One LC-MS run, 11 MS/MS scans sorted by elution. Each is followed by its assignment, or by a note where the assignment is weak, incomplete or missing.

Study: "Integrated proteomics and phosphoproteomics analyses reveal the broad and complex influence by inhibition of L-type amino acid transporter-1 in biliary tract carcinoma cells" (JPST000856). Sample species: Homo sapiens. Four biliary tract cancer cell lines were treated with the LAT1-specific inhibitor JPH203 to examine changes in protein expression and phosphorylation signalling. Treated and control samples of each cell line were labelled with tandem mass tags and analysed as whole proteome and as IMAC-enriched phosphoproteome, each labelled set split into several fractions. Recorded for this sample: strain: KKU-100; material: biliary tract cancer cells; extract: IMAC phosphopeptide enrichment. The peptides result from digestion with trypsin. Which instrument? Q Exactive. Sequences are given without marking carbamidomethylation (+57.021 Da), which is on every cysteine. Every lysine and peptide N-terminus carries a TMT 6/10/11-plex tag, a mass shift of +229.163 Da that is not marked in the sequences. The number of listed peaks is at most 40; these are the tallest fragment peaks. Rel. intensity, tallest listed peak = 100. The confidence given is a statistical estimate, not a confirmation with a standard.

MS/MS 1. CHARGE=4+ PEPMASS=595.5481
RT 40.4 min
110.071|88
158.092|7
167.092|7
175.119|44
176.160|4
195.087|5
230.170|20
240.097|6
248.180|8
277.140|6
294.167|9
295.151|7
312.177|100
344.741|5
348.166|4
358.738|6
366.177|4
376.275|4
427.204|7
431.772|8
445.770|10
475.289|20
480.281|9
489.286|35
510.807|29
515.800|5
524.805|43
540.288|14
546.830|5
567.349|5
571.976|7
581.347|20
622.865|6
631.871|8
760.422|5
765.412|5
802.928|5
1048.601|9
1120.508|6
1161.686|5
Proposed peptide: KESSSALTESS[+79.9663]GHLDHR (toss-up) / KESSSALTES[+79.9663]SGHLDHR (toss-up) / KESSSALT[+79.9663]ESSGHLDHR (long shot)
Taxon: Homo sapiens
Annotated peaks under the best match: 175.119 -> y1 | 312.177 -> y2 | 427.204 -> y3 | 540.288 -> y4 | 358.738 -> b2(2+) | 445.770 -> b4(2+) | 489.286 -> b5(2+) | 1048.601 -> b6 | 524.805 -> b6(2+) | 1161.686 -> b7 | 581.347 -> b7(2+) | 631.871 -> b8(2+) | 158.092 -> y1-17 | 294.167 -> y2-18 | 295.151 -> y2-17 | 1120.508 -> y10-98 | 480.281 -> b5-18(2+) | 515.800 -> b6-18(2+) | 622.865 -> b8-18(2+) | 802.928 -> b12-98(2+) | 167.092 -> int. GH-28 | 195.087 -> int. GH | 366.177 -> int. HLD | 110.071 -> immonium H | 230.170 -> whole tag

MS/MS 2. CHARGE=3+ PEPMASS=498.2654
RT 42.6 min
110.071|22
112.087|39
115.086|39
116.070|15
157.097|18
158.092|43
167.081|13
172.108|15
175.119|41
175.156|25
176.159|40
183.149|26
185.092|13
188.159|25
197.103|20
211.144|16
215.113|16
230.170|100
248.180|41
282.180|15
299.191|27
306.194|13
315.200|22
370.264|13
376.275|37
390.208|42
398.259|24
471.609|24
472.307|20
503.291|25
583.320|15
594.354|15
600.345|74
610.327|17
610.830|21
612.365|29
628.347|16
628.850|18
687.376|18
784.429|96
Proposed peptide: S[+79.9663]VGRPSPLASGR (near certain)
Formula: C57[13C]4H107N19[15N]O21P | Precursor mass error: -1.2 ppm | Share of listed intensity explained: 49% | Taxon: Homo sapiens
Annotated peaks: 175.119 -> y1 | 390.208 -> y4 | 503.291 -> y5 | 600.345 -> y6 | 687.376 -> y7 | 784.429 -> y8 | 158.092 -> y1-17 | 215.113 -> y2-17 | 583.320 -> y6-17 | 398.259 -> b2-98 | 306.194 -> b4-98(2+) | 282.180 -> int. PLA | 112.087 -> immonium R-17 | 230.170 -> whole tag

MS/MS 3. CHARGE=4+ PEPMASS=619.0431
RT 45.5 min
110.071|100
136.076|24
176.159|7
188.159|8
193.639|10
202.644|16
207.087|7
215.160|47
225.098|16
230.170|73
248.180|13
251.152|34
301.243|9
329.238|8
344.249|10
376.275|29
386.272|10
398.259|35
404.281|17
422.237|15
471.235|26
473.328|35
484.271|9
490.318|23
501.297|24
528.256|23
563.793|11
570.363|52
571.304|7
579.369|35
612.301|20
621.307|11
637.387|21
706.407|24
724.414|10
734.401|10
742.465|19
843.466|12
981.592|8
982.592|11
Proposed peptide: RNSHTDNVSYEHS[+79.9663]FNK (very likely)
Formula: C97[13C]8H160N29[15N]2O36P | Precursor mass error: -6.3 ppm | Share of listed intensity explained: 38% | Taxon: Homo sapiens
Annotated peaks: 376.275 -> y1 | 490.318 -> y2 | 637.387 -> y3 | 386.272 -> b1 | 193.639 -> b1(2+) | 843.466 -> y5-98 | 422.237 -> y5-98(2+) | 612.301 -> b9-17(2+) | 110.071 -> immonium H | 136.076 -> immonium Y | 230.170 -> whole tag

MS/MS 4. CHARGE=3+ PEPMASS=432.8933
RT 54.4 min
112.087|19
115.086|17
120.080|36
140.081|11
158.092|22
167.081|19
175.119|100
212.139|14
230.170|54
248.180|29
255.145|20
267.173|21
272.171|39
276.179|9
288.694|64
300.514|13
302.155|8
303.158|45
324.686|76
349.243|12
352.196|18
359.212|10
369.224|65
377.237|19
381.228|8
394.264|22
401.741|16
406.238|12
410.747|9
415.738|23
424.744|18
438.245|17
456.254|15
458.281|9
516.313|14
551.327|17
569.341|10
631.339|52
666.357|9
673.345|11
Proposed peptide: FRDLS[+79.9663]PPR (near certain)
Formula: C52[13C]4H91N15[15N]O17P | Precursor mass error: -0.7 ppm | Share of listed intensity explained: 64% | Taxon: Homo sapiens
Annotated peaks: 175.119 -> y1 | 272.171 -> y2 | 369.224 -> y3 | 377.237 -> b1 | 267.173 -> b2(2+) | 324.686 -> b3(2+) | 381.228 -> b4(2+) | 158.092 -> y1-17 | 255.145 -> y2-17 | 352.196 -> y3-17 | 438.245 -> y4-98 | 551.327 -> y5-98 | 666.357 -> y6-98 | 516.313 -> b2-17 | 631.339 -> b3-17 | 415.738 -> b5-98(2+) | 349.243 -> a1 | 112.087 -> immonium R-17 | 120.080 -> immonium F | 230.170 -> whole tag

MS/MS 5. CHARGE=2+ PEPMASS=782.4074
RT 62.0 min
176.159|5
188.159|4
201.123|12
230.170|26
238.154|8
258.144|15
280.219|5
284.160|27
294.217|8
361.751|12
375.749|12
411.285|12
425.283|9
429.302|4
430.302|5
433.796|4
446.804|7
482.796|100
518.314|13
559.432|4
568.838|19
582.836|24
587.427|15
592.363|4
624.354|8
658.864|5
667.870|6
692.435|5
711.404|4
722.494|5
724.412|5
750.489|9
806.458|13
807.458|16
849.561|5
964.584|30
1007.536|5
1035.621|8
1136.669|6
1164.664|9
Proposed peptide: KYVDAET[+79.9663]SL (very likely) / KYVDAETS[+79.9663]L (long shot)
Formula: C61[13C]8H113N12[15N]2O24P | Precursor mass error: +0.2 ppm | Share of listed intensity explained: 57% | Taxon: Homo sapiens
Annotated peaks under the best match: 587.427 -> b1 | 750.489 -> b2 | 849.561 -> b3 | 964.584 -> b4 | 482.796 -> b4(2+) | 1035.621 -> b5 | 518.314 -> b5(2+) | 1164.664 -> b6 | 582.836 -> b6(2+) | 201.123 -> y2-18 | 624.354 -> b7-98(2+) | 667.870 -> b8-98(2+) | 559.432 -> a1 | 722.494 -> a2 | 1136.669 -> a6 | 230.170 -> whole tag

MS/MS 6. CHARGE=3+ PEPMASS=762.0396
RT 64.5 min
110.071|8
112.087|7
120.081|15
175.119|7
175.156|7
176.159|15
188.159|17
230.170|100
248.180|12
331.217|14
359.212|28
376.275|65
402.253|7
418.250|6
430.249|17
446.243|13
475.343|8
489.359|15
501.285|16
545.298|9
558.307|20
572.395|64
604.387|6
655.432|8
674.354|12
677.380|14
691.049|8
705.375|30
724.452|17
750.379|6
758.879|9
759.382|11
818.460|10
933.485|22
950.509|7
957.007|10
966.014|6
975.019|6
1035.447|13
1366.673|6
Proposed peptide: EAAGFLDRSTSS[+79.9663]T[+79.9663]PVK (long shot) / EAAGFLDRSTS[+79.9663]ST[+79.9663]PVK (long shot) / EAAGFLDRS[+79.9663]TSST[+79.9663]PVK (long shot) / EAAGFLDRST[+79.9663]SST[+79.9663]PVK (long shot)
Taxon: Homo sapiens
Annotated peaks under the best match: 376.275 -> y1 | 475.343 -> y2 | 572.395 -> y3 | 359.212 -> b1 | 430.249 -> b2 | 501.285 -> b3 | 558.307 -> b4 | 705.375 -> b5 | 818.460 -> b6 | 933.485 -> b7 | 545.298 -> b8(2+) | 655.432 -> y4-98 | 331.217 -> a1 | 402.253 -> a2 | 677.380 -> a5 | 112.087 -> immonium R-17 | 120.081 -> immonium F | 230.170 -> whole tag

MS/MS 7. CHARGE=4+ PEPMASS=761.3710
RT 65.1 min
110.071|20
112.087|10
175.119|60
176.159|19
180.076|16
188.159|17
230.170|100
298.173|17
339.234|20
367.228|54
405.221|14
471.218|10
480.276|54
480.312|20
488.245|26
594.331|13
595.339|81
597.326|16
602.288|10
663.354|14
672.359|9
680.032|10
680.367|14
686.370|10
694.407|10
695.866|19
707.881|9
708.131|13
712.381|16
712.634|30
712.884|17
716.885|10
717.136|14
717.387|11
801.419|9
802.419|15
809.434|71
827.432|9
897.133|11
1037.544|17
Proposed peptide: HLDVDLDRQS[+79.9663]LSS[+79.9663]IDKNPSER (likely) / HLDVDLDRQS[+79.9663]LS[+79.9663]SIDKNPSER (long shot)
Taxon: Homo sapiens
Annotated peaks under the best match: 175.119 -> y1 | 488.245 -> y4 | 602.288 -> y5 | 480.276 -> y6(2+) | 594.331 -> y8(2+) | 367.228 -> b1 | 480.312 -> b2 | 595.339 -> b3 | 298.173 -> b3(2+) | 694.407 -> b4 | 809.434 -> b5 | 405.221 -> b5(2+) | 1037.544 -> b7 | 597.326 -> b8(2+) | 471.218 -> y4-17 | 672.359 -> y10-98(2+) | 695.866 -> b10-98(2+) | 339.234 -> a1 | 110.071 -> immonium H | 112.087 -> immonium R-17 | 230.170 -> whole tag

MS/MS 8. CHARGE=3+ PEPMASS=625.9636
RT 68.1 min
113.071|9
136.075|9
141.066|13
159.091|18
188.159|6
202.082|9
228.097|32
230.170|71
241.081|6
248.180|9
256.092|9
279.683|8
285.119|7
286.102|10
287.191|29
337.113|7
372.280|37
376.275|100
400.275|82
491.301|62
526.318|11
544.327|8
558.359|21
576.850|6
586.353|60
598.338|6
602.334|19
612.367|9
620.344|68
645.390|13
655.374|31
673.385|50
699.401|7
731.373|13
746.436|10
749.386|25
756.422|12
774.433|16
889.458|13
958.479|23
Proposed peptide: GLWSTDS[+79.9663]AEEDK (near certain)
Formula: C72[13C]8H125N16[15N]2O31P | Precursor mass error: -0.8 ppm | Share of listed intensity explained: 81% | Taxon: Homo sapiens
Annotated peaks: 376.275 -> y1 | 491.301 -> y2 | 620.344 -> y3 | 749.386 -> y4 | 287.191 -> b1 | 400.275 -> b2 | 586.353 -> b3 | 673.385 -> b4 | 774.433 -> b5 | 889.458 -> b6 | 602.334 -> y3-18 | 731.373 -> y4-18 | 655.374 -> b4-18 | 756.422 -> b5-18 | 958.479 -> b7-98 | 372.280 -> a2 | 558.359 -> a3 | 645.390 -> a4 | 746.436 -> a5 | 159.091 -> immonium W | 230.170 -> whole tag

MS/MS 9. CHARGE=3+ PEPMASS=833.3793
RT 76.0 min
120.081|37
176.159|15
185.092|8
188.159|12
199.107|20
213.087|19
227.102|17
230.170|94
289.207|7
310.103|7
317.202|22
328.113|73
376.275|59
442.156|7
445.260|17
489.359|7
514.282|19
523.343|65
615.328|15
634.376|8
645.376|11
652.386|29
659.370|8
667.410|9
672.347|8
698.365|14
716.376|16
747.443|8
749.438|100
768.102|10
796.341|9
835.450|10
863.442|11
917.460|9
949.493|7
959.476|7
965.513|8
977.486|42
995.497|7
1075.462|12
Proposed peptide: SQS[+79.9663]TTFNPDDMSEPEFK (likely) / SQST[+79.9663]TFNPDDMSEPEFK (long shot) / SQSTT[+79.9663]FNPDDMSEPEFK (long shot)
Taxon: Homo sapiens
Annotated peaks under the best match: 376.275 -> y1 | 523.343 -> y2 | 652.386 -> y3 | 749.438 -> y4 | 965.513 -> y6 | 317.202 -> b1 | 445.260 -> b2 | 1075.462 -> b7 | 634.376 -> y3-18 | 514.282 -> b3-98 | 615.328 -> b4-98 | 716.376 -> b5-98 | 796.341 -> b5-18 | 863.442 -> b6-98 | 977.486 -> b7-98 | 289.207 -> a1 | 185.092 -> int. PD-28 | 199.107 -> int. EP-28 | 213.087 -> int. PD | 227.102 -> int. EP | 328.113 -> int. PDD | 442.156 -> int. NPDD | 120.081 -> immonium F | 230.170 -> whole tag

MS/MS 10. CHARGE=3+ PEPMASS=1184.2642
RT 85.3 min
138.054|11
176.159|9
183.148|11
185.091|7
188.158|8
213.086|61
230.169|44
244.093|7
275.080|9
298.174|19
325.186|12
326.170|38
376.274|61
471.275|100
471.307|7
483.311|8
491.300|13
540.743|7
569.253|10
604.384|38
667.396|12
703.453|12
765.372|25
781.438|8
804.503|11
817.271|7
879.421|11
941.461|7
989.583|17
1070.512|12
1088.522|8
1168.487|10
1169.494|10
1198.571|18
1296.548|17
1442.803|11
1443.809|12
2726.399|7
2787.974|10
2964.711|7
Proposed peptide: SAT[+79.9663]PVNCEQPDILVSSTPINEGQTVLDK (likely) / S[+79.9663]ATPVNCEQPDILVSSTPINEGQTVLDK (long shot)
Taxon: Homo sapiens
Annotated peaks under the best match: 376.274 -> y1 | 491.300 -> y2 | 604.384 -> y3 | 703.453 -> y4 | 804.503 -> y5 | 989.583 -> y7 | 1442.803 -> y11 | 569.253 -> b3 | 765.372 -> b5 | 879.421 -> b6 | 1168.487 -> b8 | 1296.548 -> b9 | 471.275 -> b3-98 | 667.396 -> b5-98 | 781.438 -> b6-98 | 941.461 -> b7-98 | 1070.512 -> b8-98 | 1198.571 -> b9-98 | 185.091 -> int. PD-28 | 213.086 -> int. PD | 244.093 -> int. NE | 275.080 -> int. NC | 325.186 -> int. PIN | 326.170 -> int. PDI | 230.169 -> whole tag | 1169.494 -> b8 13C | 1443.809 -> y11 13C

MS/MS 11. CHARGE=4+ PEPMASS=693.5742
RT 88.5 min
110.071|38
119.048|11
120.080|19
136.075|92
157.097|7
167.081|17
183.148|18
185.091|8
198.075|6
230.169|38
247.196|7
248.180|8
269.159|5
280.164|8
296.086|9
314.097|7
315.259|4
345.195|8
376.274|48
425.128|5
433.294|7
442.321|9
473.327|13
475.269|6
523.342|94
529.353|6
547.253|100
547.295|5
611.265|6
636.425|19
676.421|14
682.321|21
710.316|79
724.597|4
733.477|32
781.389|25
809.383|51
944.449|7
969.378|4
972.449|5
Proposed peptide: DSDYVYPS[+79.9663]LESDEDNPIFK (toss-up) / DSDYVYPSLES[+79.9663]DEDNPIFK (long shot)
Taxon: Homo sapiens
Annotated peaks under the best match: 376.274 -> y1 | 523.342 -> y2 | 636.425 -> y3 | 733.477 -> y4 | 345.195 -> b1 | 547.253 -> b3 | 710.316 -> b4 | 809.383 -> b5 | 972.449 -> b6 | 682.321 -> a4 | 781.389 -> a5 | 944.449 -> a6 | 120.080 -> immonium F | 136.075 -> immonium Y | 230.169 -> whole tag